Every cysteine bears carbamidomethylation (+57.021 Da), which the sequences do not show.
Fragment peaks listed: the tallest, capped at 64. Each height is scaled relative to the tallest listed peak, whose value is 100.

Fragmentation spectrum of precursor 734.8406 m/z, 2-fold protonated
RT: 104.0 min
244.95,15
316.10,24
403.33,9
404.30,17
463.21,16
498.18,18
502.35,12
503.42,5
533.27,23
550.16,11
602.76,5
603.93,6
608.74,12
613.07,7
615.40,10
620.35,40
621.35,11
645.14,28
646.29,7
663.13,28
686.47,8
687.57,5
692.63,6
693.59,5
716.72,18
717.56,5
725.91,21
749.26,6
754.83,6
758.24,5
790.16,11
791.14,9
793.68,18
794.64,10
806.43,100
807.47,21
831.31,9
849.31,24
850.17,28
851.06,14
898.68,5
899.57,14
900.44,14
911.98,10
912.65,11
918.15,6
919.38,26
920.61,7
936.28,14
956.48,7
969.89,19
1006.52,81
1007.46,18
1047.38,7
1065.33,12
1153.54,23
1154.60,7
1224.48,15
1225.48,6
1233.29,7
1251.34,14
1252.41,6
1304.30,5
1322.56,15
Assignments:
404.30 y3 +WAK
533.27 y4 +E
620.35 y5 +S
806.43 y6 +W
919.38 y7 +I
1006.52 y8 +S
1153.54 y9 +F
1224.48 y10 +A
613.07 y10 2+
244.95 b2 +DE
316.10 b3 +A
463.21 b4 +F
550.16 b5 +S
663.13 b6 +I
849.31 b7 +W
936.28 b8 +S
1065.33 b9 +E
1251.34 b10 +W
1322.56 b11 +A
603.93 y10-H2O 2+
645.14 b6-H2O
831.31 b7-H2O
1047.38 b9-H2O
725.91 prec-H2O 2+
621.35 y5 13C
646.29 b6-H2O 13C
807.47 y6 13C
1007.46 y8 13C
1154.60 y9 13C
1225.48 y10 13C
1252.41 b10 13C
Top hit: DEAFSIWSEWAK (confidence 0.99)
Mods: none | Mass error: -0.3 ppm | Matched intensity: 67% | Backbone bonds with an ion: 10 of 11 | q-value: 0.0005 | Observed mass: 1467.667 Da | Residues whose order the peaks leave open: D1-E2

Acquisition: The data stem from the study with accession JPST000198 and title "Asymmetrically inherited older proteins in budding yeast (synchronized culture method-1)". Taxonomy: Saccharomyces cerevisiae. Conditions of this sample: material: daughter cells; treatment: alpha-factor synchronization; time: one cell cycle after G1 release; fraction: fraction 1. enzyme=trypsin. Run on LTQ Orbitrap. Fragments were measured at unit resolution, so match them within 0.5 m/z.